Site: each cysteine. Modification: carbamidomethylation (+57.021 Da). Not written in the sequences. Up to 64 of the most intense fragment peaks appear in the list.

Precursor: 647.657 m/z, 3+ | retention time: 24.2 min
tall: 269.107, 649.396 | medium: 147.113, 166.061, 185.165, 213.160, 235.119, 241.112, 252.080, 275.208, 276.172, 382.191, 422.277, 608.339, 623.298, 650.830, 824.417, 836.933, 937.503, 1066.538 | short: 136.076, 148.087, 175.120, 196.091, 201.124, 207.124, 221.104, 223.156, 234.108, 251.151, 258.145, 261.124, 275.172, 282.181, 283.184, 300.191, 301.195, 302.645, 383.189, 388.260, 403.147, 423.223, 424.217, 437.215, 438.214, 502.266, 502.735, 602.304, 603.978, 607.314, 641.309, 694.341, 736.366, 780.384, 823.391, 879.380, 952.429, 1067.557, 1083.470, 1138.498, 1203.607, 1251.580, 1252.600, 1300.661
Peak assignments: y1 at 147.113, int(PH-CO) at 207.124, int(HL-CO) at 223.156, int(PH) at 235.119, a2 at 241.112, int(HL) at 251.151, b2 at 269.107, y2 at 275.208, int(FK) at 276.172, b3 at 382.191, int(TDAD) at 403.147, y3 at 422.277, int(TTPH) at 437.215, b8++ at 438.214, b9++ at 502.735, y10++ at 602.304, y16+++ at 603.978, y5 at 608.339, b6-H2O at 623.298, b6 at 641.309, y11++ at 650.830, y14++ at 780.384, y7 at 824.417, y15++ at 836.933, y8 at 937.503, y9 at 1066.538, y10 at 1203.607, y11 at 1300.661
Possible sequences:
1. MHLGTTPHELTDADFKK, near certain, 99%
Mods: none
Intensity explained: 57%
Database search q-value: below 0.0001
Organism: Echinococcus multilocularis
Precursor neutral mass: 1939.949 Da

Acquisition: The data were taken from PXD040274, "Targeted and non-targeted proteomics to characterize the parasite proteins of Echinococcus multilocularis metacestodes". Sample source (organism): Echinococcus multilocularis. Digested with trypsin. Dissociation method: HCD.